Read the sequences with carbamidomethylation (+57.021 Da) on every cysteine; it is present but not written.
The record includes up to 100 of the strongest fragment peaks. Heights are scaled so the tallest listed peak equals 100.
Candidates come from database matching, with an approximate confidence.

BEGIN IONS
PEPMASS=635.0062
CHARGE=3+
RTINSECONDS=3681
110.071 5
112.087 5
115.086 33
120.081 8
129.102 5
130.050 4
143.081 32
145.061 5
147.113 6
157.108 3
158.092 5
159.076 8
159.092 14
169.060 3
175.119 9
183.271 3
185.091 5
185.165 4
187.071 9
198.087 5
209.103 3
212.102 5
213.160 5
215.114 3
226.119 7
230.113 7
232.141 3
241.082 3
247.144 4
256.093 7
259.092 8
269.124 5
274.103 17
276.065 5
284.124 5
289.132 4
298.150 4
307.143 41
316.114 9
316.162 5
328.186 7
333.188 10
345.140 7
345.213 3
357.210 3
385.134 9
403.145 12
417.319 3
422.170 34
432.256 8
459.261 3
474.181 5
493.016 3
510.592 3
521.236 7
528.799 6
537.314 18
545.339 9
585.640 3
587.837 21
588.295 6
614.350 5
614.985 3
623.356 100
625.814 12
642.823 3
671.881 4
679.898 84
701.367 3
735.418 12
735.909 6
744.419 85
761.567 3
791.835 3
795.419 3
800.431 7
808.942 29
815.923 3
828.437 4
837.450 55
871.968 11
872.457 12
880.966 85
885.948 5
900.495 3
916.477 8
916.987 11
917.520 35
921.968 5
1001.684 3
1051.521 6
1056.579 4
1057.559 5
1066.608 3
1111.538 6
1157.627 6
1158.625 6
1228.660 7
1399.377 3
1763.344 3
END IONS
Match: AASGEEIATRPFQLVTGR (confidence 99%)
Elemental formula: C82H135N25O27; Mass error: +0.4 ppm; Explained intensity: 73%; Bond coverage: 15 of 17; Source protein: Alcohol dehydrogenase class-3 (ADH5, P11766); Taxon: Homo sapiens; Precursor neutral mass: 1901.997 Da; Order taken from the database: P11-Q13
Matched peaks:
- 175.119: y1
- 232.141: y2
- 333.188: y3
- 432.256: y4
- 545.339: y5
- 917.520: y8
- 459.261: y8²⁺
- 537.314: y9²⁺
- 587.837: y10²⁺
- 623.356: y11²⁺
- 679.898: y12²⁺
- 744.419: y13²⁺
- 808.942: y14²⁺
- 837.450: y15²⁺
- 880.966: y16²⁺
- 916.477: y17²⁺
- 143.081: b2
- 230.113: b3
- 157.108: y1-H2O
- 158.092: y1-NH3
- 215.114: y2-NH3
- 316.162: y3-NH3
- 900.495: y8-NH3
- 528.799: y9-NH3²⁺
- 614.350: y11-H2O²⁺
- 735.418: y13-H2O²⁺
- 735.909: y13-NH3²⁺
- 800.431: y14-NH3²⁺
- 871.968: y16-H2O²⁺
- 872.457: y16-NH3²⁺
- 212.102: b3-H2O
- 269.124: b4-H2O
- 115.086: a2
- 145.061: SG internal
- 159.076: AS internal
- 169.060: GE-H2O internal
- 185.165: LV-CO internal
- 187.071: GE internal
- 213.160: LV internal
- 241.082: EE-H2O internal
- 256.093: SGE-H2O internal
- 259.092: EE internal
- 274.103: SGE internal
- 316.114: GEE internal
- 345.140: ASGE internal
- 403.145: SGEE internal
- 112.087: R-NH3 immonium
- 120.081: F immonium
- 916.987: y17²⁺ iso1

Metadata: Species: Homo sapiens. The sample: clinical group: histologically normal; time: adult; material: B cells; extract: basic reversed-phase peptide fractionation; method: basic reversed-phase fractionation, LTQ Orbitrap Elite; fraction: 19. Fragmentation: HCD.